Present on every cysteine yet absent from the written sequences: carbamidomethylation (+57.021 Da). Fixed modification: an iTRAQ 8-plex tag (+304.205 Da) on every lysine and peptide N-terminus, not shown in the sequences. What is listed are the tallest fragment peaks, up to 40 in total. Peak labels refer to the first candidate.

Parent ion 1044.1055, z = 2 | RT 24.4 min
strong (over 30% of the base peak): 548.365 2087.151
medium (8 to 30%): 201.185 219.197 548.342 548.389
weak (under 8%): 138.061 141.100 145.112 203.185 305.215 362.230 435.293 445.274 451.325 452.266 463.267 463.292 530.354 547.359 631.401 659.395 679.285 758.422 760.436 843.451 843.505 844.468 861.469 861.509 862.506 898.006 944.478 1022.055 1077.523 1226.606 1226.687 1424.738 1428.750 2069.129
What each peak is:
- b1, 362.230
- a2, 435.293
- b2-H2O, 445.274
- y1, 451.325
- y2-H2O, 530.354
- y2, 548.365
- a4, 631.401
- b4, 659.395
- b5, 760.436
- b6, 861.509
- y8, 1226.687
- b11, 1424.738
- y10, 1428.750
- p, 2087.151
Suggested sequence: GTPVTTPTFFADPK
ID confidence: high
Modifications: only the fixed ones | Molecular formula: C83[13C]14H151N21[15N]2O27 | Bond coverage: 7 of 13 | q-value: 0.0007 | Protein: DUF5110 domain-containing protein (Ahy_Scaffold1g107315, A0A444WVB5) | Residues: 577-590 | Measured neutral mass: 2086.196 Da | Order taken from the database: T2-V4, P7-A11

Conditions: The specimen is from Arachis hypogaea. Recorded for this sample: run type: fraction series; material: shell; extract: high-pH reversed-phase peptide fraction; itraq channels: mixed treatment conditions. Protease: trypsin. The measurements were made on TripleTOF 5600.